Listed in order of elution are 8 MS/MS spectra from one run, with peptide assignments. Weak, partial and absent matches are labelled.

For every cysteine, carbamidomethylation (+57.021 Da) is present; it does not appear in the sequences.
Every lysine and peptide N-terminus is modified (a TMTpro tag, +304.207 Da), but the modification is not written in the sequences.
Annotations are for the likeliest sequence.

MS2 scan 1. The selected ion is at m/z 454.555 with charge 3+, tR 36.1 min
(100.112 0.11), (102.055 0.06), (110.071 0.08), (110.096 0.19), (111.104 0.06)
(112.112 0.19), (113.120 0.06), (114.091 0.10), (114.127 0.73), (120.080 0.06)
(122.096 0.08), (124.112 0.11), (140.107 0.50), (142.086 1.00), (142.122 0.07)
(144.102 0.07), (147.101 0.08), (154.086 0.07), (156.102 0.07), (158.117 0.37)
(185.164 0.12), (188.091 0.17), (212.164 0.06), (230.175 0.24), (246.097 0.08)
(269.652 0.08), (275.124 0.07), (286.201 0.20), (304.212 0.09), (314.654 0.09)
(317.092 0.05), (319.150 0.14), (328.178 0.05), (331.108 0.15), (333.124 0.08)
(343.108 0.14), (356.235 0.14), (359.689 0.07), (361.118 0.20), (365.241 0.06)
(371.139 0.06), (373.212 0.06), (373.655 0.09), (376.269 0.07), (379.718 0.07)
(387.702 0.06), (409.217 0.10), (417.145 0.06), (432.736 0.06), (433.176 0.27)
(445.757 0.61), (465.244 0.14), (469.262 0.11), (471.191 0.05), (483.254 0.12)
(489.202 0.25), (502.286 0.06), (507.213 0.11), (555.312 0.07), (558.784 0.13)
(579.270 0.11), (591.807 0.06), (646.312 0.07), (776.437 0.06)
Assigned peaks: nothing assigned
Candidate: unassigned

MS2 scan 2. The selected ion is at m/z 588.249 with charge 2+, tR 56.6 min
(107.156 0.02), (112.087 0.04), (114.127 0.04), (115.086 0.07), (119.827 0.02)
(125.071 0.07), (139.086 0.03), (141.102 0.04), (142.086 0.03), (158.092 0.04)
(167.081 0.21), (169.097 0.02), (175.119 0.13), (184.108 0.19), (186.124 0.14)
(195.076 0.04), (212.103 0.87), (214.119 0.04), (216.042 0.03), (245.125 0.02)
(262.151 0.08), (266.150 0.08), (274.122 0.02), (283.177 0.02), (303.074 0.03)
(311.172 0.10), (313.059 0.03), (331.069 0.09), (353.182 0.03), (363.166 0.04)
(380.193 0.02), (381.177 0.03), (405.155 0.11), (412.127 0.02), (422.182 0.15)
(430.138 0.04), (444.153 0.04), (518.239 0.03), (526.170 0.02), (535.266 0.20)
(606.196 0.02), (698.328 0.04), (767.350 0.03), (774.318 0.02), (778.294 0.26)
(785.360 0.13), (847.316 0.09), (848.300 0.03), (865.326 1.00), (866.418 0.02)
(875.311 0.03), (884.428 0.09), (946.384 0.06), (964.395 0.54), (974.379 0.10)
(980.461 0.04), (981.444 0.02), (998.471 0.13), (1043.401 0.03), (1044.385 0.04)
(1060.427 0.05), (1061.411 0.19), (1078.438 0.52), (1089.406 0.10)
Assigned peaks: nothing assigned
Candidate: no reliable match

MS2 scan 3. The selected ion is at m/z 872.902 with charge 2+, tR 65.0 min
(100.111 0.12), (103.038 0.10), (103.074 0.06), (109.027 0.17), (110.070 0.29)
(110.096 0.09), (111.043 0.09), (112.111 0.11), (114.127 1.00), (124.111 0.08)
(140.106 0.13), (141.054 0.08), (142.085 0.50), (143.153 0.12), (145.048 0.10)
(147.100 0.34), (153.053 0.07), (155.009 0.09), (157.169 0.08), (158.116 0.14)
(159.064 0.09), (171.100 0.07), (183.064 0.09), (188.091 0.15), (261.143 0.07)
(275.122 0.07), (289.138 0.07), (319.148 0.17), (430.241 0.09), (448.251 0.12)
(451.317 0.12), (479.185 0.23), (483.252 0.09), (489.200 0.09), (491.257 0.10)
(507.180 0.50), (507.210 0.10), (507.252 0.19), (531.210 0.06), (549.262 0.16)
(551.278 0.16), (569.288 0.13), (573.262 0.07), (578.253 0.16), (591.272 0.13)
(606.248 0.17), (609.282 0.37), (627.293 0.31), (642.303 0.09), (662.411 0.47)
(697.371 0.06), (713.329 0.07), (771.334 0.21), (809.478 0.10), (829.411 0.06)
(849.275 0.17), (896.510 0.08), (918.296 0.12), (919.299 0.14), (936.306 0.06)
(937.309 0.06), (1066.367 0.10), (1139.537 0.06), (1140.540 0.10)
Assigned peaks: nothing assigned
Candidate: unknown

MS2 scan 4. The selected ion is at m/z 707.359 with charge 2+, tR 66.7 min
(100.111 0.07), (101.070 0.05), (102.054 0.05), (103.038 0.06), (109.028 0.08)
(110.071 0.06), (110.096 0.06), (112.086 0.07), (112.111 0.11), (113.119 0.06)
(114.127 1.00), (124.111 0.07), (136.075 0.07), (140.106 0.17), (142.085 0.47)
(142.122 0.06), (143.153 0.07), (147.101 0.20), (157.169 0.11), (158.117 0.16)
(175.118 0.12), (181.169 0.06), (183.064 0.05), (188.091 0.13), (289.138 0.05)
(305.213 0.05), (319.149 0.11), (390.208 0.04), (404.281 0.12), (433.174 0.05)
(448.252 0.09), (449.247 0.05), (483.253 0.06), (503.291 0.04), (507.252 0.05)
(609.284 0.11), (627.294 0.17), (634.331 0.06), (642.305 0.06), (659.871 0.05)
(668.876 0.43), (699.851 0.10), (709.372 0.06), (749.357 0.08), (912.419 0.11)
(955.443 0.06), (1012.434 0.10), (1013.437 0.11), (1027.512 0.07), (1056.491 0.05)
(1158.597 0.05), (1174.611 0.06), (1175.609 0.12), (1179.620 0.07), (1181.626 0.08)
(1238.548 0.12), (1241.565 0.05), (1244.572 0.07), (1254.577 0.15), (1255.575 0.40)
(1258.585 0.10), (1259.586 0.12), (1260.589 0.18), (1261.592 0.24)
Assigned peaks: nothing assigned
Candidate: not identified

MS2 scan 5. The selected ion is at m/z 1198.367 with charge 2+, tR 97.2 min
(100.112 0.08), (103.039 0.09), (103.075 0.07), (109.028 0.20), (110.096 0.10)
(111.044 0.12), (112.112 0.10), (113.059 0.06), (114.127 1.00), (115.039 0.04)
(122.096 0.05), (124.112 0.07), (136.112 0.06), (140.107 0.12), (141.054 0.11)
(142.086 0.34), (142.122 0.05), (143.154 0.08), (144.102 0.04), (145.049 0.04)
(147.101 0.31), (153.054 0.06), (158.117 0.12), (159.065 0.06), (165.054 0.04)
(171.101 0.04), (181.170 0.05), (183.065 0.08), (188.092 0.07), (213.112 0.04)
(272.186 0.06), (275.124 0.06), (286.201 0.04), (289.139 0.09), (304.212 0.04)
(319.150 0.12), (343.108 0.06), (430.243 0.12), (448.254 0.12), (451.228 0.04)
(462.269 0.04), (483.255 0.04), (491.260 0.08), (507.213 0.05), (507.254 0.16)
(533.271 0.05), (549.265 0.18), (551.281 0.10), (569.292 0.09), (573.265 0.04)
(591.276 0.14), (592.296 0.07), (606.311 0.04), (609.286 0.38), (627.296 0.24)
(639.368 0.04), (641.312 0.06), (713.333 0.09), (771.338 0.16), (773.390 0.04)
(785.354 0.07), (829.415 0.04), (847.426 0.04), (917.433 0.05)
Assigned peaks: nothing assigned
Candidate: unidentified

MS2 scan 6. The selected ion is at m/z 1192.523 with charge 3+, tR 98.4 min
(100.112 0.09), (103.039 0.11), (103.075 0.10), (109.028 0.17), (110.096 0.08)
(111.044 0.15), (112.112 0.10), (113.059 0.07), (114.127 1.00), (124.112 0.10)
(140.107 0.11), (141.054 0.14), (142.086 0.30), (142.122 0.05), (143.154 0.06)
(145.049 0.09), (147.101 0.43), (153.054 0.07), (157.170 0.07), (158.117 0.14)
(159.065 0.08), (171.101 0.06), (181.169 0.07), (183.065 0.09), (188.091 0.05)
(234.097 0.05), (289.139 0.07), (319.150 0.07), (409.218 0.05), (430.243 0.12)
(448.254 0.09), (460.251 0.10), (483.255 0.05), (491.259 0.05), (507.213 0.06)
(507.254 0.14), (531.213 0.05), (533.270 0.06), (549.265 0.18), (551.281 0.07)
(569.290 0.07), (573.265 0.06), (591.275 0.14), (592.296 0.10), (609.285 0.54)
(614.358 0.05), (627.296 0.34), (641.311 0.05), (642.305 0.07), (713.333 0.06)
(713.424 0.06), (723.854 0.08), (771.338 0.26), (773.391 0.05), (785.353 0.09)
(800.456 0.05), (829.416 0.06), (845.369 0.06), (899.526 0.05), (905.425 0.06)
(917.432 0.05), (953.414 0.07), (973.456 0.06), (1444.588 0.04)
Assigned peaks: 460.251 -> y4; 614.358 -> b3; 713.424 -> b4; 723.854 -> b11 2+; 800.456 -> b5; 899.526 -> b6; 905.425 -> b14 2+
Candidate: THAVSVSETDDYAEIIDEEDTY[Phospho]TM[Oxidation]PSTR
Probability: 55%
Other candidates: THAVSVSETDDY[Phospho]AEIIDEEDTYTM[Oxidation]PSTR - 35%
The fragments leave the site open.

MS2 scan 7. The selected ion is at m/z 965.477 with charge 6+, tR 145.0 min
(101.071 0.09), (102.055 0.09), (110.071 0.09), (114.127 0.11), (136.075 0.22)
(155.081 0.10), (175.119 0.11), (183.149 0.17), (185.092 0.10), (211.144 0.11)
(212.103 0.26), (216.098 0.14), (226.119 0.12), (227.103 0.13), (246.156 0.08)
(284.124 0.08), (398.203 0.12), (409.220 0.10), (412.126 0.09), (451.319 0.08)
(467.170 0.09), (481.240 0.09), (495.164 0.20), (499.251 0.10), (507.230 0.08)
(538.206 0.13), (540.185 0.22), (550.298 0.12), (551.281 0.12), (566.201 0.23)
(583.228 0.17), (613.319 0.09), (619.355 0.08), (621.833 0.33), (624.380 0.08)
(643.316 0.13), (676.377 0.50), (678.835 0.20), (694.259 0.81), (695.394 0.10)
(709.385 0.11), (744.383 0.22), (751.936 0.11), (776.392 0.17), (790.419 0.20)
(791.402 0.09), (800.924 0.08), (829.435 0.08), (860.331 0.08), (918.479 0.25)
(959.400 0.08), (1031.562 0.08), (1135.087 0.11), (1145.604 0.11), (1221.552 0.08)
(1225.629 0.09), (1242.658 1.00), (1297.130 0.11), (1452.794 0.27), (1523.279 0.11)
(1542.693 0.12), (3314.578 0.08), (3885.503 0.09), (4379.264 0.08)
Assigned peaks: nothing assigned
Candidate: no reliable match

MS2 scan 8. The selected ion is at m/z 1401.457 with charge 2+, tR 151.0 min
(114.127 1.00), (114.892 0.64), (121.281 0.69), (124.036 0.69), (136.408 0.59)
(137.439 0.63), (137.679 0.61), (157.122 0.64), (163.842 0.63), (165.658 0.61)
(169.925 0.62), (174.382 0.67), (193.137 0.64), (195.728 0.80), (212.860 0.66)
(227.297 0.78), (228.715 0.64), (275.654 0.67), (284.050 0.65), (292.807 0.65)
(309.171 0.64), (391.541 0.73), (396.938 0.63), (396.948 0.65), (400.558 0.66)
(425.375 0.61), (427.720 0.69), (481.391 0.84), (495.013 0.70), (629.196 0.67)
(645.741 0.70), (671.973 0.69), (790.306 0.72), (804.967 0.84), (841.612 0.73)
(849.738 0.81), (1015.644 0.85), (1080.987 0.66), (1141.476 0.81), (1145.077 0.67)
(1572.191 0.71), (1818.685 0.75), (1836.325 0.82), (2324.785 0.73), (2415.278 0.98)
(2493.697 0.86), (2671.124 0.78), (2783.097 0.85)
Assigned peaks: nothing assigned
Candidate: not identified

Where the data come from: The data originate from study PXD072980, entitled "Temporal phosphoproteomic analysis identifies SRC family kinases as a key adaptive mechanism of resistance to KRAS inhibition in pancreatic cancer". This one is from Homo sapiens. Recorded for this sample: strain: SW1990; material: pancreatic cancer cells. Proteins were cut into peptides with trypsin. Precursors were fragmented using HCD; instrument: Orbitrap Exploris 480.